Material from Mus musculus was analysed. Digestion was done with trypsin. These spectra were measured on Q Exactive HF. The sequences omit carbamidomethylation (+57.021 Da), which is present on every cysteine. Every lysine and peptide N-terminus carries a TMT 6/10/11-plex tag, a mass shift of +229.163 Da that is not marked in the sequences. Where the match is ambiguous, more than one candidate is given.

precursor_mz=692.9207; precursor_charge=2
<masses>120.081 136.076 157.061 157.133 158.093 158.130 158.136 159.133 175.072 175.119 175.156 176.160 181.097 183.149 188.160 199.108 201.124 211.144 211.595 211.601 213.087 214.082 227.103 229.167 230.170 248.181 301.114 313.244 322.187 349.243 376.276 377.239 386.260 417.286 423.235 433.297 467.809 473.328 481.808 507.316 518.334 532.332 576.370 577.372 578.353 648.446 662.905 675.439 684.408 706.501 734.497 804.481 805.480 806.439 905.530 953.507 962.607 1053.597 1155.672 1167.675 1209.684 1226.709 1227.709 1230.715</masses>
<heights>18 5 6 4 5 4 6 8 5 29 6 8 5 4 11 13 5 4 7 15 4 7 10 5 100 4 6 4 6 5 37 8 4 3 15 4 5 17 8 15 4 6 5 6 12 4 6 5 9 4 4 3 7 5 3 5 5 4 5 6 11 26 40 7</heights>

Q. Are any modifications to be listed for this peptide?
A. Modifications to report: none.

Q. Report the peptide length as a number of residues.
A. Peptide length = 7 residues.

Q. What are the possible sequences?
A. FKVETFR
Match confidence: very strong
Could also be: -

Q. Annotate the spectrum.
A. imm F at 120.081, y1-NH3 at 158.093, y1 at 175.119, tag ion at 230.170, y2 at 322.187, a1 at 349.243, b1 at 377.239, y3 at 423.235, b4²⁺ at 481.808, b5²⁺ at 532.332, parent-NH3²⁺ at 684.408, a2 at 706.501, b2 at 734.497, b4 at 962.607

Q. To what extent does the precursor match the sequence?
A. With a calculated m/z of 692.9213, the error comes to -0.8 ppm.